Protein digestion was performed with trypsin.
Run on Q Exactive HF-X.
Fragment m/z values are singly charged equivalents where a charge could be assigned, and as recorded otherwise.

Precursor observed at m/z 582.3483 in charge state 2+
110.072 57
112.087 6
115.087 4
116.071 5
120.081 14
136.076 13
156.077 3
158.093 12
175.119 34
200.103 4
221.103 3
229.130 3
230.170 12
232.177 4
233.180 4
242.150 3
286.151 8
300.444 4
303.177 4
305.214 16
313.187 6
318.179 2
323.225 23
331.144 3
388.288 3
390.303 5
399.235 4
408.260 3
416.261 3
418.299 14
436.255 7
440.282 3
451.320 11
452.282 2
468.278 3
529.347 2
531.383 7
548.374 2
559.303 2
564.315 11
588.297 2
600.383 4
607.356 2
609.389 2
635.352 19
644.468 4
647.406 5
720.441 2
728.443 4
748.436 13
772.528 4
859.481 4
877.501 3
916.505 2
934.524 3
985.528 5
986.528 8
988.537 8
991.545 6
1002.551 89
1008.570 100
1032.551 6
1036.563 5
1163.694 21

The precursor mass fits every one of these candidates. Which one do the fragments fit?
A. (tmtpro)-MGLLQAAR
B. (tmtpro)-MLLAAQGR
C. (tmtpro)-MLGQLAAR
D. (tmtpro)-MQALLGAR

Best fit: D
Matched ions (b and y): 3 for A, 3 for B, 3 for C and 10 for D.

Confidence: 0.99
Peak identities: 175.119 = y1+ +R, 303.177 = y3+ +GA, 416.261 = y4+ +L, 529.347 = y5+ +L, 600.383 = y6+ +A, 728.443 = y7+ +Q, 436.255 = b1+ +(tmtpro)-M, 564.315 = b2+ +Q, 635.352 = b3+ +A, 748.436 = b4+ +L, 158.093 = y1-NH3+, 229.130 = y2-NH3+, 286.151 = y3-NH3+, 399.235 = y4-NH3+, 408.260 = a1+, 607.356 = a3+, 720.441 = a4+, 1163.694 = parent+, 242.150 = LGA internal, 313.187 = QAL internal, 112.087 = imm R-NH3, 305.214 = intact tag